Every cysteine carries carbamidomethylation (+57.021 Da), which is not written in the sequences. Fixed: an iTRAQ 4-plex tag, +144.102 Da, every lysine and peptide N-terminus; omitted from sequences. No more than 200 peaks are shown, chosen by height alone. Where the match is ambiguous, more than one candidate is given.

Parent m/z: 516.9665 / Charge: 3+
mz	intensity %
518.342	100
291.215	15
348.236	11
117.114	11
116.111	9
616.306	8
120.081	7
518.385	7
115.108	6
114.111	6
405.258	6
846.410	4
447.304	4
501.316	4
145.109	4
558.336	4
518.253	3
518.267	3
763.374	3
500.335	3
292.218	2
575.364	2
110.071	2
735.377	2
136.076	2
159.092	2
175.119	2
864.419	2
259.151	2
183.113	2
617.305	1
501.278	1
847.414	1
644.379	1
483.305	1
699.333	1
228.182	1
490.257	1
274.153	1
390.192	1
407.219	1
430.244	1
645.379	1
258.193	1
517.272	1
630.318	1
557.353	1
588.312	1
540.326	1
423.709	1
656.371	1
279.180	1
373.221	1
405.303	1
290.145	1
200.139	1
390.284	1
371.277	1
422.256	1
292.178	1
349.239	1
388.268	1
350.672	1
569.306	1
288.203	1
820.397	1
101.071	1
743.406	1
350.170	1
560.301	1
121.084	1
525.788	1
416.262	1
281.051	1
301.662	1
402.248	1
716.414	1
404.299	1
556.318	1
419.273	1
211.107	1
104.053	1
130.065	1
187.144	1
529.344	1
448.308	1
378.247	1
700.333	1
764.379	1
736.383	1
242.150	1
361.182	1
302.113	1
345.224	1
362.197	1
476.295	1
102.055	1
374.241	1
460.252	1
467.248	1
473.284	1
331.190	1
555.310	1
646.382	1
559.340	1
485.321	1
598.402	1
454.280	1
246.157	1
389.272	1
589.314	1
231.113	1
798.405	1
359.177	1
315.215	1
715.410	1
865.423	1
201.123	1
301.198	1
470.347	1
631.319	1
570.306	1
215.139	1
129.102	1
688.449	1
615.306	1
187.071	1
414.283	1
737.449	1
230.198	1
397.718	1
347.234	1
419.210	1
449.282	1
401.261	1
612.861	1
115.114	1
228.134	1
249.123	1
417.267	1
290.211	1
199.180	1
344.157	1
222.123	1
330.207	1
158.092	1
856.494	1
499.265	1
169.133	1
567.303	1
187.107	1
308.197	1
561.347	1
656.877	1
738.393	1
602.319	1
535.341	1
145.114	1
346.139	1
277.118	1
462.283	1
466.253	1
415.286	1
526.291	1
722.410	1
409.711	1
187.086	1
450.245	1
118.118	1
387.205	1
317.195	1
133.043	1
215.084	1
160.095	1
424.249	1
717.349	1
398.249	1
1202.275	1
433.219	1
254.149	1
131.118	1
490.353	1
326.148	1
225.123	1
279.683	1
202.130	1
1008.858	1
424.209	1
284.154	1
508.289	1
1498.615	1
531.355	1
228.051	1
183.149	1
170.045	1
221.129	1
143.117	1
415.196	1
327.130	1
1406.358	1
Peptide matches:
1) TAVLDAIDALMK | 90%
Formula: C63[13C]6H121N15[15N]2O20S | Calculated mass: 1547.8837 Da | Error: -3.9 ppm | Bond coverage: 9 of 11 | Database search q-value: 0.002 | Source protein: Ran GTPase-activating protein 1 (Rangap1, P46061) | Location: 490-501
Fragment ions: imm M (104.05); reporter ion (114.11); reporter ion (115.11); reporter ion (115.11); reporter ion (116.11); reporter ion (117.11); reporter ion M+1 (118.12); whole tag (145.11); b1+ (246.16); y1+ (291.22); y1+ M+1 (292.22); b2+ (317.20); a3+ (388.27); a3+ M+1 (389.27); b3-H2O+ (398.25); b3+ (416.26); b3+ M+1 (417.27); y2+ (422.26); b4+ (529.34); y3+ (535.34); b5+ (644.38); b6+ (715.41)

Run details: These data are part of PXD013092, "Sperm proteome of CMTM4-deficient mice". Biological source: Mus musculus. Sample details: material: sperm; itraq mix: Cmtm4 knockout and wild type. Digestion enzyme: trypsin. Note that the instrument was Q Exactive.